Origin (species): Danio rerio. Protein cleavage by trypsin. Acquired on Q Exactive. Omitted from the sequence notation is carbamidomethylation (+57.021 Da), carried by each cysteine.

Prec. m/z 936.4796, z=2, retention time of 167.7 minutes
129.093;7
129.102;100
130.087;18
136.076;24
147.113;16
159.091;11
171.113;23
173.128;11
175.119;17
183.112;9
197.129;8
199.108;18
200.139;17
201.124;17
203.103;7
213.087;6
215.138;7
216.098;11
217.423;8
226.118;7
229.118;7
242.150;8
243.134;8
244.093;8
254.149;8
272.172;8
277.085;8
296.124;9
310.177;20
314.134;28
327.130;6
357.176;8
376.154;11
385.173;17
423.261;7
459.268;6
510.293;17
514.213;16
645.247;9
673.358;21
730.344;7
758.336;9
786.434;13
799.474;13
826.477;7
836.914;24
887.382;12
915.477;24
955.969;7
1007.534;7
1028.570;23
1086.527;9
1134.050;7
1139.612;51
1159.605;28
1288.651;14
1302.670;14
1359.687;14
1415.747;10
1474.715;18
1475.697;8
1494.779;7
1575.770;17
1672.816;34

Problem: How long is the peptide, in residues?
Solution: It contains 16 residues.

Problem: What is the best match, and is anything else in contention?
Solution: AKPTDAEMLEIYSLYK
Certainty: confident
Other possibilities: n/a

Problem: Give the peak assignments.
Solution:
y1-H2O+ 129.102
y1-NH3+ 130.087
imm. Y 136.076
y1+ 147.113
b2-NH3+ 183.112
b2+ 200.139
PTD-H2O internal 296.124
y2+ 310.177
PTD internal 314.134
PTDA internal 385.173
y3+ 423.261
y4+ 510.293
PTDAE internal 514.213
y5+ 673.358
y6+ 786.434
y14++ 836.914
y7+ 915.477
y8+ 1028.570
b10+ 1086.527
y9+ 1159.605
y10+ 1288.651
y11+ 1359.687
y12+ 1474.715
y13+ 1575.770
y14+ 1672.816